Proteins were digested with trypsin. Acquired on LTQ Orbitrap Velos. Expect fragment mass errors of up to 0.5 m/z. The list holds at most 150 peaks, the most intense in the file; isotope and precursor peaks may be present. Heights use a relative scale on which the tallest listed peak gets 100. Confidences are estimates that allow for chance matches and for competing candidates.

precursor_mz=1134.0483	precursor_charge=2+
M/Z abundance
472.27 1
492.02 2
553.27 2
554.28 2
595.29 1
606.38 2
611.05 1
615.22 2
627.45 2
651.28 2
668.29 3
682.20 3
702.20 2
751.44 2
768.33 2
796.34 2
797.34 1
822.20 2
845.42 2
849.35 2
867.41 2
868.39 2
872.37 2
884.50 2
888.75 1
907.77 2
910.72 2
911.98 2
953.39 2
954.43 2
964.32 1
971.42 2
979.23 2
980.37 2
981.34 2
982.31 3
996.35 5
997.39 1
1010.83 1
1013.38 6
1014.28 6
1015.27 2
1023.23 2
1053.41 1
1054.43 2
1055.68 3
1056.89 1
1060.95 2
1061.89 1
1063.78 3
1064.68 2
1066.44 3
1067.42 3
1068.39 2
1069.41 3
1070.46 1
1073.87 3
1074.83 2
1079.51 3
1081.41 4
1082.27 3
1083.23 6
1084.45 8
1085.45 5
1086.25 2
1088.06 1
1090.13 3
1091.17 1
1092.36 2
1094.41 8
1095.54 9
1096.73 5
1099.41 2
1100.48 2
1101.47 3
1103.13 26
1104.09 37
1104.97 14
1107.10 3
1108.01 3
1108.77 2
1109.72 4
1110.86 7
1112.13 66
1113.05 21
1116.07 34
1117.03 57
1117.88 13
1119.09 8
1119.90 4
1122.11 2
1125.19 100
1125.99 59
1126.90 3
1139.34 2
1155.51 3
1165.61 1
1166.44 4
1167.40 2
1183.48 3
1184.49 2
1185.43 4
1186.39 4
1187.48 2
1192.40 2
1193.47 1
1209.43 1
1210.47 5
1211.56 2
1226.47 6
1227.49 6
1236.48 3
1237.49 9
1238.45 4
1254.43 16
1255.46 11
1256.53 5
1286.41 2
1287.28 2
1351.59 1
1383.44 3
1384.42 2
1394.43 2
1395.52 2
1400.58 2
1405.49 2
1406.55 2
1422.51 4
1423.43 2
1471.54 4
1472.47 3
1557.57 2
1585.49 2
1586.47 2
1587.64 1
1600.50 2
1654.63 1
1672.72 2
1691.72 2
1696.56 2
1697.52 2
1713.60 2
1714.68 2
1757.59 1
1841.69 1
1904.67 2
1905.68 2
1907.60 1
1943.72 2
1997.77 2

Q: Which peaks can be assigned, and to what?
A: [(682.20, "y6"), (1013.38, "y9 +PAY"), (1084.45, "y10 +A"), (1185.43, "y11 +T"), (1286.41, "y12 +T"), (1400.58, "y13 +N"), (1471.54, "y14 +A"), (1713.60, "y16 +NQ"), (668.29, "b6"), (796.34, "b7 +Q"), (867.41, "b8 +A"), (981.34, "b9 +N"), (1183.48, "b11 +TT"), (1254.43, "b12 +A"), (1422.51, "b14 +PA"), (1066.44, "y10-H2O"), (1067.42, "y10-NH3"), (1166.44, "b11-NH3"), (1236.48, "b12-H2O"), (1237.49, "b12-NH3"), (1405.49, "b14-NH3"), (768.33, "a7"), (953.39, "a9"), (1054.43, "a10"), (1155.51, "a11"), (1125.19, "prec-H2O 2+"), (797.34, "b7 isotope"), (1068.39, "y10-NH3 isotope"), (1085.45, "y10 isotope"), (1184.49, "b11 isotope"), (1186.39, "y11 isotope"), (1238.45, "b12-NH3 isotope"), (1255.46, "b12 isotope"), (1287.28, "y12 isotope"), (1406.55, "b14-NH3 isotope"), (1423.43, "b14 isotope"), (1472.47, "y14 isotope"), (1714.68, "y16 isotope")]

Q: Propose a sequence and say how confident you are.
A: RPATQNQANTTAPAYSTMSTR
Assignment confidence: 0.99

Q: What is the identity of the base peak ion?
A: m/z 1125.19 = prec-H2O 2+; the whole peptide after loss of water.

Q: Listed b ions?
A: b6, b7, b8, b9, b11, b12 and b14.

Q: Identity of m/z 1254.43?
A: The ion at m/z 1254.43 is b12, corresponding to the first 12 residues (RPATQNQANTTA), charge 1+.